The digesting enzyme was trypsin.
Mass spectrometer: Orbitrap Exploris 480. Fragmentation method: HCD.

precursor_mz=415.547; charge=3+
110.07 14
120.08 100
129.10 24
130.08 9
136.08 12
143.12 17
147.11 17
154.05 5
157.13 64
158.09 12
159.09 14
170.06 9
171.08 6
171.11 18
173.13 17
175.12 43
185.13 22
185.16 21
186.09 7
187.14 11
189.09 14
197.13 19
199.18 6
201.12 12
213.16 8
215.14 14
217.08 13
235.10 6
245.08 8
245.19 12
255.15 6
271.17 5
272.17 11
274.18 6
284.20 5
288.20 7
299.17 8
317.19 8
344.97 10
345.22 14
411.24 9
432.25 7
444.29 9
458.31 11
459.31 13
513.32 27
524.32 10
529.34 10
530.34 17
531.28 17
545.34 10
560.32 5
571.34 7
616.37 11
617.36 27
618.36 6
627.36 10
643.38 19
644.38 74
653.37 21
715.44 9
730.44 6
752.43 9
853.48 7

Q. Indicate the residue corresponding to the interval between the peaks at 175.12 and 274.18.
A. Gap 99.06: valine (V), residue mass 99.07.

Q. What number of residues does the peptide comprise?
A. 10 residues long.

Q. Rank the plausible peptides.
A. FDETVELHVR, 99%

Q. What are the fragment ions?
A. [(120.08, "imm F"), (175.12, "y(1)"), (653.37, "y(5)"), (110.07, "imm H"), (158.09, "y(1)-NH3"), (524.32, "y(4)"), (752.43, "y(6)"), (411.24, "y(3)"), (853.48, "y(7)"), (274.18, "y(2)"), (235.10, "a(2)")]